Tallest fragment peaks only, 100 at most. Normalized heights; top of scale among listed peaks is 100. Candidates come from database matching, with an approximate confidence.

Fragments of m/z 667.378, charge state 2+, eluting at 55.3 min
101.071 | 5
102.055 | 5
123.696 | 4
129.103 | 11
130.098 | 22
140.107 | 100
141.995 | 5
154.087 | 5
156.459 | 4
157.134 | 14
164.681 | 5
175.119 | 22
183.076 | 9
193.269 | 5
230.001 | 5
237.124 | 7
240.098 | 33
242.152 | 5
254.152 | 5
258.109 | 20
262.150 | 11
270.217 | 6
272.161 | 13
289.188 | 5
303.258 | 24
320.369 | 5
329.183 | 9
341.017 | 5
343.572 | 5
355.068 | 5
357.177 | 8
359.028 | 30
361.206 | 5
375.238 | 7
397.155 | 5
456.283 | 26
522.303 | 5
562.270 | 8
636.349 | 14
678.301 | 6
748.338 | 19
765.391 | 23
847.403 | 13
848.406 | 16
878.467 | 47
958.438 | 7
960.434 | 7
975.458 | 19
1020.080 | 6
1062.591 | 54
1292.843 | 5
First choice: SK[Propionyl]K[Propionyl]LENFLSR, fairly confident, 90%
Elemental formula: C60H100N16O18; Calculated monoisotopic mass: 1332.7402 Da; Explained intensity: 34%; Cleavages seen: 8 of 9; Protein match: Ribosomal RNA processing protein 36 homolog (RRP36, Q96EU6); Species: Homo sapiens; Precursor neutral mass: 1332.741 Da; Residues whose order the peaks leave open: S1-K2
Annotated peaks:
imm E	102.06
y1+	175.12
b2-H2O+	254.15
y2+	262.15
b2+	272.16
int LEN	357.18
y3+	375.24
b3+	456.28
y4+	522.30
y5+	636.35
y6+	765.39
y7+	878.47
y8+	1062.59

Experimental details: The sample was obtained from Homo sapiens. The digestion used trypsin. Instrument and fragmentation method: Q Exactive HF, HCD.